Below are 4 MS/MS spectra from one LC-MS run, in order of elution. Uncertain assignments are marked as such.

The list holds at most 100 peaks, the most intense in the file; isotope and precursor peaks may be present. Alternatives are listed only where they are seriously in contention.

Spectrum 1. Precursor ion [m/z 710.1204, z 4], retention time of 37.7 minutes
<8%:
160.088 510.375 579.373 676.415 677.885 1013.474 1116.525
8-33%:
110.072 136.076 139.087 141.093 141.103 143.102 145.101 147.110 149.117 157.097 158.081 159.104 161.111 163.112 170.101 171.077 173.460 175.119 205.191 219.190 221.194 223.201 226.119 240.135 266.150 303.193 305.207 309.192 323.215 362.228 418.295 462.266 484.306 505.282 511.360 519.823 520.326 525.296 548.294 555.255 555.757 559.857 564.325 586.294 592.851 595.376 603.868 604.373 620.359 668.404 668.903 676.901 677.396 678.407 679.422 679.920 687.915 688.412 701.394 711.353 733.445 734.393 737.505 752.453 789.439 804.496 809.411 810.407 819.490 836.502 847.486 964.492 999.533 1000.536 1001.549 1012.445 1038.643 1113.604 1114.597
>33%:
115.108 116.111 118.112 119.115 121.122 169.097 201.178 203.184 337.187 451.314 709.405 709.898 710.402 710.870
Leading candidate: [iTRAQ8plex]-GADLQAPSHPEMPHGMAPQQK[iTRAQ8plex] with an M+2 precursor
Match probability: 40%
Peak assignments: 110.07 H immonium | 115.11 tag reporter | 116.11 tag reporter | 118.11 tag reporter | 119.12 tag reporter | 121.12 tag reporter | 362.23 b1 | 451.31 y1 | 548.29 b3 | 579.37 y2 | 789.44 b5 | 804.50 y4 | 809.41 b13-H2O++

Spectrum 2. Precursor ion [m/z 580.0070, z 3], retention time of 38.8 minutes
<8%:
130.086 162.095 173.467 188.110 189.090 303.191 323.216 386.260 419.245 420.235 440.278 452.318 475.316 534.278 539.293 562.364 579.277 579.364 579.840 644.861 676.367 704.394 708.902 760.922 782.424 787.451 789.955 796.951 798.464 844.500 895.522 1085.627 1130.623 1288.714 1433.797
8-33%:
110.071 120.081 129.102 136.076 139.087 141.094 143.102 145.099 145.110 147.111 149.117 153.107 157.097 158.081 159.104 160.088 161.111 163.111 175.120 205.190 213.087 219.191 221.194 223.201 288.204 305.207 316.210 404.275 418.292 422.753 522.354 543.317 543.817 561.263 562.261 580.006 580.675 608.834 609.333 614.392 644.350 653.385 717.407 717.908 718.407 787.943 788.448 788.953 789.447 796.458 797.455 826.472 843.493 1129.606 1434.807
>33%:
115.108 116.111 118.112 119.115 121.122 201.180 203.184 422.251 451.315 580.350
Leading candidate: [iTRAQ8plex]-LGRPDIEMAK[iTRAQ8plex]
Match probability: 99%
Elemental formula: C62[13C]14H132N20[15N]2O21S
Cleavages seen: 8 of 9
Peak assignments: 115.11 tag reporter | 116.11 tag reporter | 118.11 tag reporter | 119.12 tag reporter | 121.12 tag reporter | 316.21 b3++ | 418.29 b1 | 422.25 b5++ | 422.75 b5++ iso1 | 451.32 y1 | 452.32 y1 iso1 | 475.32 b2 | 522.35 y2 | 543.32 b7++ | 543.82 b7++ iso1 | 580.01 precursor+++ | 608.83 b8++ | 609.33 b8++ iso1 | 614.39 b3-NH3 | 644.35 b9++ | 653.39 y3 | 782.42 y4 | 826.47 b5-NH3 | 843.49 b5 | 844.50 b5 iso1 | 895.52 y5 | 1085.63 b7

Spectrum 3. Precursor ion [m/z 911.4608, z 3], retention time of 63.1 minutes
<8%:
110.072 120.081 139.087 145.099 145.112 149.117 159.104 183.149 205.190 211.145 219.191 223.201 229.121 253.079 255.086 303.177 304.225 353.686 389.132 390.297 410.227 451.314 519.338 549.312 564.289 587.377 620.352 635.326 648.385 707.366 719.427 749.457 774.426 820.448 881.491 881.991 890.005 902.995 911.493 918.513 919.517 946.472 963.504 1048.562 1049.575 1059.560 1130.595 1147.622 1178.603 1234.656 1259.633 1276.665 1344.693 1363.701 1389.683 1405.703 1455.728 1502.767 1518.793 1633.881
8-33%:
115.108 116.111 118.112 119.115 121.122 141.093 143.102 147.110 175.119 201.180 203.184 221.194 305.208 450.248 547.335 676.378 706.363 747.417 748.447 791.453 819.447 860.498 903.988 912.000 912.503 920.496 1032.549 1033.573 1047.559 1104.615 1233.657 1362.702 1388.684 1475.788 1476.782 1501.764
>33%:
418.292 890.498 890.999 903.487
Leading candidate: [iTRAQ8plex]-SGDAAIVEMVPGK[iTRAQ8plex]PMC[Carbamidomethyl]VESF
Match probability: 90%
Elemental formula: C105[13C]14H194N28[15N]2O36S3
Cleavages seen: 8 of 19
Peak assignments: 115.11 tag reporter | 116.11 tag reporter | 118.11 tag reporter | 119.12 tag reporter | 121.12 tag reporter | 564.29 b3 | 635.33 b4 | 706.36 b5 | 707.37 b5 iso1 | 791.45 a6 | 819.45 b6 | 820.45 b6 iso1 | 918.51 b7 | 919.52 b7 iso1 | 1047.56 b8 | 1048.56 b8 iso1 | 1178.60 b9 | 1455.73 y10

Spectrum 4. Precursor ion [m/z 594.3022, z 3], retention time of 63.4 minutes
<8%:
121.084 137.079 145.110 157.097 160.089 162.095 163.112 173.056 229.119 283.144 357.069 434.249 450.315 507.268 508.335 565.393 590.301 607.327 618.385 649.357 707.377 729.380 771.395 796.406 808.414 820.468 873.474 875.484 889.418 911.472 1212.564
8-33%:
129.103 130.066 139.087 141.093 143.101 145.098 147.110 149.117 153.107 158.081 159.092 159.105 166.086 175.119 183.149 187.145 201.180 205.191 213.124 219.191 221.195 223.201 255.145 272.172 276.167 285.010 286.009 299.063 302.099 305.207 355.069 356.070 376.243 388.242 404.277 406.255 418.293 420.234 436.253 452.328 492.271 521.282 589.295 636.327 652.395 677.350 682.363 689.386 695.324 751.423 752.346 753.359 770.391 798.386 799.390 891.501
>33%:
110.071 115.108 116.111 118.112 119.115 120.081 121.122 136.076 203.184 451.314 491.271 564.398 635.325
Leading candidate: [iTRAQ8plex]-ADWLTHYWMPR with an M+1 precursor
Match probability: 95%
Elemental formula: C77[13C]7H118N21[15N]O19S
Cleavages seen: 8 of 10
Peak assignments: 110.07 H immonium | 115.11 tag reporter | 116.11 tag reporter | 118.11 tag reporter | 119.12 tag reporter | 121.12 tag reporter | 136.08 Y immonium | 137.08 Y immonium iso1 | 159.09 W immonium | 175.12 y1 | 255.15 y2-NH3 | 272.17 y2 | 376.24 b1 | 491.27 b2 | 492.27 b2 iso1 | 589.30 y4 | 590.30 y4 iso1 | 649.36 a3 | 677.35 b3 | 752.35 y5 | 873.47 b5-H2O | 889.42 y6 | 891.50 b5

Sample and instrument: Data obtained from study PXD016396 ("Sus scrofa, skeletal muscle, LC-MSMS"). Organism(s): Sus scrofa domesticus. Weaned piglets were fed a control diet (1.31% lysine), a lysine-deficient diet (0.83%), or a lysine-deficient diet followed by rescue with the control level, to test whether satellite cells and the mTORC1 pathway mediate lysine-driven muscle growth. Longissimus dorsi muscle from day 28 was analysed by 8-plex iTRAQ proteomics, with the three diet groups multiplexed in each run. The sample: run type: fraction series; strain: Duroc x Landrace x Large White crossbred; material: longissimus dorsi skeletal muscle; multiplexed diets: control (1.31% lysine), lysine deficiency (0.83% lysine), lysine rescue, pooled reference; fraction: 14. Enzyme used for proteolysis: trypsin. Measured on Orbitrap Fusion (HCD).